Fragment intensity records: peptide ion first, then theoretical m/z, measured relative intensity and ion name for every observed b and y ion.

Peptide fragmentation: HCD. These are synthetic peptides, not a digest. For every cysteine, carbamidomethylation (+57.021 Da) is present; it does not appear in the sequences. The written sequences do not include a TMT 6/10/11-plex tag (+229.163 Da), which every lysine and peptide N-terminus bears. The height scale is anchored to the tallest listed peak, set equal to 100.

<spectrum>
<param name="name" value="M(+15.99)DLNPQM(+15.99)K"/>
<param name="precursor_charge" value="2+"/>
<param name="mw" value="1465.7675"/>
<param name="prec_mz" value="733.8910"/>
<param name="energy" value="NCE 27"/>
<moz>374.7149 376.2757 377.2056 492.2325 523.3112 605.3166 719.3596 748.4225 862.4654 944.4709 975.5494 1090.5764 1091.5062</moz>
<y>6 27 24 82 15 30 94 100 24 12 45 12 9</y>
<ann>"y4++" "y1+" "b1+" "b2+" "y2+" "b3+" "b4+" "y4+" "y5+" "b6+" "y6+" "y7+" "b7+"</ann>
</spectrum>

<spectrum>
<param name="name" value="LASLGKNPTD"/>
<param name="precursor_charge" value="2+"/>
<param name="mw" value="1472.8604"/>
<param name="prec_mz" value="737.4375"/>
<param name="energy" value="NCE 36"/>
<moz>235.0925 332.1452 343.2543 414.2914 446.1881 501.3234 514.8470 571.8685 614.4075 620.3949 670.9188 671.4290 803.4460 860.4675 973.5516 1028.6869 1060.5836 1131.6207 1142.7297</moz>
<y>4 13 60 34 4 34 30 100 18 9 26 22 7 24 10 4 18 30 8</y>
<ann>"y2+" "y3+" "b1+" "b2+" "y4+" "b3+" "b6++" "b7++" "b4+" "b8++" "b9++" "b5+" "y5+" "y6+" "y7+" "b6+" "y8+" "y9+" "b7+"</ann>
</spectrum>

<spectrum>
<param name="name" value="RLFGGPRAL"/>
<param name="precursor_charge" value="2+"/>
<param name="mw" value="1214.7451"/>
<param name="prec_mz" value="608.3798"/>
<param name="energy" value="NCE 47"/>
<moz>132.1019 203.1390 380.7370 386.2713 429.2634 456.2929 507.3139 513.3143 542.8325 570.3358 703.4453 717.4042 760.4667 830.4883 857.5195</moz>
<y>60 32 39 96 42 22 46 21 15 44 33 100 56 72 80</y>
<ann>"y1+" "y2+" "b5++" "b1+" "b6++" "y4+" "b7++" "y5+" "b8++" "y6+" "b4+" "y7+" "b5+" "y8+" "b6+"</ann>
</spectrum>

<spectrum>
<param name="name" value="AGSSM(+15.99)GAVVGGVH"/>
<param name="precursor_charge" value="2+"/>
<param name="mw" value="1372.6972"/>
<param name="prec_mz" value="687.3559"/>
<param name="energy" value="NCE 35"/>
<moz>156.0768 255.1452 301.2073 312.1666 369.1881 445.2608 468.2565 532.2928 695.3835 736.3497 807.3868 906.4553 1005.5236 1062.5452 1119.5665 1218.6350</moz>
<y>100 10 7 8 26 2 10 4 2 5 16 17 7 4 11 7</y>
<ann>"y1+" "y2+" "b1+" "y3+" "y4+" "b3+" "y5+" "b4+" "y8+" "b6+" "b7+" "b8+" "b9+" "b10+" "b11+" "b12+"</ann>
</spectrum>

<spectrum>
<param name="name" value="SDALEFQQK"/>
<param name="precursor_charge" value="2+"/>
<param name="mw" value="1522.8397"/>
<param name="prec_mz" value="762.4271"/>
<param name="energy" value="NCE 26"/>
<moz>317.2022 376.2757 432.2292 503.2663 504.3343 616.3503 632.3929 745.3929 779.4613 892.4614 908.5039 1020.5200 1021.5880 1092.6251 1148.5785 1207.6520</moz>
<y>11 34 100 22 24 30 26 56 60 24 35 12 27 87 27 8</y>
<ann>"b1+" "y1+" "b2+" "b3+" "y2+" "b4+" "y3+" "b5+" "y4+" "b6+" "y5+" "b7+" "y6+" "y7+" "b8+" "y8+"</ann>
</spectrum>

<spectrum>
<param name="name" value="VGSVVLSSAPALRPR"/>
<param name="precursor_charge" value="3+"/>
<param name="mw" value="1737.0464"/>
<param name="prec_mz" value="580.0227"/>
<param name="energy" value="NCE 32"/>
<moz>175.1190 214.6400 271.1821 272.1717 306.7007 329.2386 355.2270 386.2601 390.7456 428.2728 434.2616 473.2921 477.7776 534.3196 541.3569 572.3605 583.8538</moz>
<y>12 1 2 16 1 8 55 4 14 3 8 27 12 9 4 100 4</y>
<ann>"y1+" "y3++" "y4++" "y2+" "y5++" "b1+" "y6++" "b2+" "y7++" "y3+" "y8++" "b3+" "y9++" "y10++" "y4+" "b4+" "y11++"</ann>
</spectrum>

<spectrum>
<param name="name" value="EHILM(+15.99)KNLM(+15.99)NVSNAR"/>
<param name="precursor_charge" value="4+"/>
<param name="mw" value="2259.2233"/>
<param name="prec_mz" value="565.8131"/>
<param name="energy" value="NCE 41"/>
<moz>175.1190 246.1561 248.6395 305.1815 359.2128 360.1990 361.7236 409.5826 435.2413 447.2310 447.5969 485.2916 496.2717 534.3033 546.2994 609.3558 613.8702 660.3423 670.8917 722.4398 727.4337 769.9026 807.3777</moz>
<y>13 4 14 15 25 6 8 5 5 35 12 3 100 1 11 25 2 23 5 5 2 2 3</y>
<ann>"y1+" "y2+" "b2++" "b3++" "b1+" "y3+" "b4++" "b6+++" "b5++" "y4+" "b7+++" "b8+++" "b2+" "b9+++" "y5+" "b3+" "b6++" "y6+" "b7++" "b4+" "b8++" "y11++" "y7+"</ann>
</spectrum>

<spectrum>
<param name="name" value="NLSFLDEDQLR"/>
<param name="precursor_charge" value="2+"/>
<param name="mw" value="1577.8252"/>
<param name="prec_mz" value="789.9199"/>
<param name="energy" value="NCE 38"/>
<moz>175.1190 288.2030 344.2131 416.2616 457.2972 531.2885 544.3292 660.3311 691.3976 775.3581 804.4817 888.4421 919.5087 1035.5105 1048.5513 1122.5426 1163.5781 1235.6266 1291.6367 1404.7208</moz>
<y>53 10 66 100 35 21 34 64 34 8 18 8 37 9 8 21 25 11 6 5</y>
<ann>"y1+" "y2+" "b1+" "y3+" "b2+" "y4+" "b3+" "y5+" "b4+" "y6+" "b5+" "y7+" "b6+" "y8+" "b7+" "y9+" "b8+" "y10+" "b9+" "b10+"</ann>
</spectrum>

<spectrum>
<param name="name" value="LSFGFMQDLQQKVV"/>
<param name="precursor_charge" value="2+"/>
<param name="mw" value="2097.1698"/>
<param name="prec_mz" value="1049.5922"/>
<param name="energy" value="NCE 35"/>
<moz>343.2543 430.2863 574.4125 577.3547 634.3762 702.4711 781.4446 830.5297 912.4851 941.5185 943.6138 991.0527 1040.5437 1155.5706 1268.6547 1396.7133 1521.8297</moz>
<y>86 80 39 35 48 47 49 44 30 100 49 43 41 87 29 22 17</y>
<ann>"b1+" "b2+" "y3+" "b3+" "b4+" "y4+" "b5+" "y5+" "b6+" "b12++" "y6+" "b13++" "b7+" "b8+" "b9+" "b10+" "y11+"</ann>
</spectrum>

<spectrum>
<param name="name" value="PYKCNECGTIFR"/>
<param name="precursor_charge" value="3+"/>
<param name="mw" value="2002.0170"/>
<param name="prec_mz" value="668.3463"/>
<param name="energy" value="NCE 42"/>
<moz>175.1190 322.1874 327.2230 424.2757 435.2714 490.2863 504.2910 536.3191 561.3125 593.3406 625.8338 705.8491 734.3599 753.3712 757.3763 784.8837 882.4138 996.4567 1156.4874</moz>
<y>100 20 4 28 8 25 13 6 21 20 29 16 22 24 5 16 8 10 13</y>
<ann>"y1+" "y2+" "b1+" "b3++" "y3+" "b2+" "b4++" "y4+" "b5++" "y5+" "b6++" "b7++" "b8++" "y6+" "y10++" "b9++" "y7+" "y8+" "y9+"</ann>
</spectrum>

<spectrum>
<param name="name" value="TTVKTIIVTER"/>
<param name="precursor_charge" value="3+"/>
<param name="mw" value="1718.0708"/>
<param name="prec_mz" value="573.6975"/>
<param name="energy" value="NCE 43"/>
<moz>175.1190 304.1616 331.2179 405.2092 432.2656 444.7996 495.3234 504.2776 531.3340 551.8654 594.8793 608.4075 617.3617 644.4135 657.9417 694.9374 708.4655 730.4457 772.9868 831.4935 1188.7513</moz>
<y>100 7 19 10 19 23 58 11 15 64 7 38 13 6 8 10 3 8 7 11 2</y>
<ann>"y1+" "y2+" "b1+" "y3+" "b2+" "b4++" "b5++" "y4+" "b3+" "b6++" "y8++" "b7++" "y5+" "y9++" "b8++" "y10++" "b9++" "y6+" "b10++" "y7+" "y8+"</ann>
</spectrum>

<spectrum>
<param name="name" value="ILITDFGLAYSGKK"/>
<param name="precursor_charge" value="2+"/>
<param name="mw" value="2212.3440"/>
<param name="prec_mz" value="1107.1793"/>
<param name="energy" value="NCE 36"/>
<moz>343.2543 376.2757 456.3383 569.4224 641.4002 670.4701 714.9344 733.5336 772.4479 785.4970 790.5551 822.9717 877.5871 879.5137 919.5450 932.5654 936.0558 989.5869 1040.6505 1102.6710 1111.6876 1173.7081 1224.7716 1281.7931 1336.7714 1428.8615 1543.8884 1644.9362 1758.0201 1871.1042</moz>
<y>81 23 100 56 4 19 25 8 3 77 22 6 38 8 8 21 14 22 32 19 36 18 12 38 6 49 14 31 13 11</y>
<ann>"b1+" "y1+" "b2+" "b3+" "y8++" "b4+" "y9++" "y2+" "y10++" "b5+" "y3+" "y11++" "y4+" "y12++" "b13++" "b6+" "y13++" "b7+" "y5+" "b8+" "y6+" "b9+" "y7+" "y8+" "b10+" "y9+" "y10+" "y11+" "y12+" "y13+"</ann>
</spectrum>